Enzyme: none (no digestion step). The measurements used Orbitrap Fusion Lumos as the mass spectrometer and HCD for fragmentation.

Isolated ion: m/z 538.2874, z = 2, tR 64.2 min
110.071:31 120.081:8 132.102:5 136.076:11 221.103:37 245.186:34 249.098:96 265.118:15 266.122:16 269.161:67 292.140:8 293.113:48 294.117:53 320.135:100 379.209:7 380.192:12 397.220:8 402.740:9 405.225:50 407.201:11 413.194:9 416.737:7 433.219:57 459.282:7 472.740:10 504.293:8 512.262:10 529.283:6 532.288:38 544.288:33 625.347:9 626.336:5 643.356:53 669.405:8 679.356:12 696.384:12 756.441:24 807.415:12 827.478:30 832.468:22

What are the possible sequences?
[Gln->pyro-Glu]-QHAIVFQHI - 99%

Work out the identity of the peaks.
y1 +I 132.102 | y2 +H 269.161 | y3 +Q 397.220 | y4 +F 544.288 | y5 +V 643.356 | y6 +I 756.441 | y7 +A 827.478 | b2 +[Gln->pyro-Glu]-QH 249.098 | b3 +A 320.135 | b4 +I 433.219 | b5 +V 532.288 | b6 +F 679.356 | b7 +Q 807.415 | b8^2+ +H 472.740 | y3-H2O 379.209 | y3-NH3 380.192 | y5-NH3 626.336 | a2 221.103 | a3 292.140 | a4 405.225 | a5 504.293 | p-H2O^2+ 529.283 | internal-FQH 413.194 | internal-VFQH 512.262 | imm. H 110.071 | imm. F 120.081

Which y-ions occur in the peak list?
y1, y2, y3, y4, y5, y6 and y7.